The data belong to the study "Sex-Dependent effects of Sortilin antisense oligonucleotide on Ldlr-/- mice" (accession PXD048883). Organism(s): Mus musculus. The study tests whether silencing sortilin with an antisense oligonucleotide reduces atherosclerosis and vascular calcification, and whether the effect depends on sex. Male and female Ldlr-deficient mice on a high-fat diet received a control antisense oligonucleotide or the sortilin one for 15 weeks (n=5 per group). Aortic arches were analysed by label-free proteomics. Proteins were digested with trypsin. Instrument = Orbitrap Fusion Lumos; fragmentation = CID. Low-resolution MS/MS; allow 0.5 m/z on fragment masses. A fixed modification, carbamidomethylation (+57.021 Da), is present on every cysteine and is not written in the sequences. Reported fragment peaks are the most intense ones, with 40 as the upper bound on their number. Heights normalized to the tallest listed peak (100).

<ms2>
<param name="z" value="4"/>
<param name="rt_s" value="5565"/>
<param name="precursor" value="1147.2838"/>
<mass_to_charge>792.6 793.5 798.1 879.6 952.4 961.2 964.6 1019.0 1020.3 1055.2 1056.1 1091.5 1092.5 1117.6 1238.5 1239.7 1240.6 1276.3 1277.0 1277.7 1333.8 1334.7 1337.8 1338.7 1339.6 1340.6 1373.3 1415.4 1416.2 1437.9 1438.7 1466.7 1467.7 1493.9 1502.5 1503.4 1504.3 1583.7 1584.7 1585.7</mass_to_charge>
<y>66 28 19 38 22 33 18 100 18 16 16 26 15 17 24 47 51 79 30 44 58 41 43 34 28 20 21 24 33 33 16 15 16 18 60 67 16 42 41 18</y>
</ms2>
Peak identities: 1091.5 y9, 1238.5 y10, 1339.6 y11, 1583.7 y13, 792.6 y13^2, 1055.2 y18^2, 1276.3 y22^2, 1333.8 y23^2, 1415.4 y24^2, 1277.7 y32^3, 964.6 b9, 1466.7 b13, 798.1 b14^2, 879.6 b15^2, 961.2 b16^2, 1019.0 b17^2, 1117.6 b19^2, 1239.7 b21^2, 1373.3 b24^2, 1437.9 b25^2, 1502.5 b26^2, 1337.8 b23^2 or b12, 1092.5 y9 isotope, 1340.6 y11 isotope, 1467.7 b13 isotope, 1584.7 y13 isotope
Likeliest peptide: ITVEEALAHPYLEQYYDPTDEPVAEEPFTFDM(ox)ELDDLPK
How sure: 90%
PTMs: oxidation on M32
Precursor error: +2.8 ppm
Bonds covered: 15 of 38
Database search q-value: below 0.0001
Species: Mus musculus
Measured neutral mass: 4585.106 Da
Order not shown by the fragments: I1-L7, A8-H9, P10-E13, P18-T19, D20-E21, P22-A24, P27-F28, D31-K39